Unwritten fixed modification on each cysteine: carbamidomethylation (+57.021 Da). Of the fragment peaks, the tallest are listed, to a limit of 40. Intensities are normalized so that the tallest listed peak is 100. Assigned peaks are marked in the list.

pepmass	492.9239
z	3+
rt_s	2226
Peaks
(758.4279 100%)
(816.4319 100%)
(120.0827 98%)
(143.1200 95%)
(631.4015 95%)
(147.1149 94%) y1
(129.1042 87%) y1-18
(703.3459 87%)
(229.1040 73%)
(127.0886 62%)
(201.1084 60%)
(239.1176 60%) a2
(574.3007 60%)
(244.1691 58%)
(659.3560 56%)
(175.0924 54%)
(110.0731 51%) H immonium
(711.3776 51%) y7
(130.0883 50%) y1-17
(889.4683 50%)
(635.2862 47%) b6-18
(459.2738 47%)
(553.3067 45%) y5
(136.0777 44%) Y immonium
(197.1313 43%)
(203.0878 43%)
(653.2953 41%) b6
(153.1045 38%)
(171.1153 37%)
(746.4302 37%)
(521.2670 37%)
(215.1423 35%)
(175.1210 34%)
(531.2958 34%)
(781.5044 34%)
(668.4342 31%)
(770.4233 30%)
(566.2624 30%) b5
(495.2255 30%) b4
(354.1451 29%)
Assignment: HEEVASLSAAAYTK
Confidence: highly likely
Calculated mass: 1475.7256 Da

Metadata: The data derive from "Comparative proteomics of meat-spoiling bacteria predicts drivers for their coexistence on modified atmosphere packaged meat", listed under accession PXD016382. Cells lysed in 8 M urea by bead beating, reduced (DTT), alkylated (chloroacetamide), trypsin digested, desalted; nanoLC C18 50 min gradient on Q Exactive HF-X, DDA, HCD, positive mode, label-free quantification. The sample: material: bacterial cells; medium: meat simulation medium; time: exponential growth phase. Enzymatic digestion was performed using trypsin. Tandem mass spectra were obtained on Q Exactive HF-X by means of HCD fragmentation.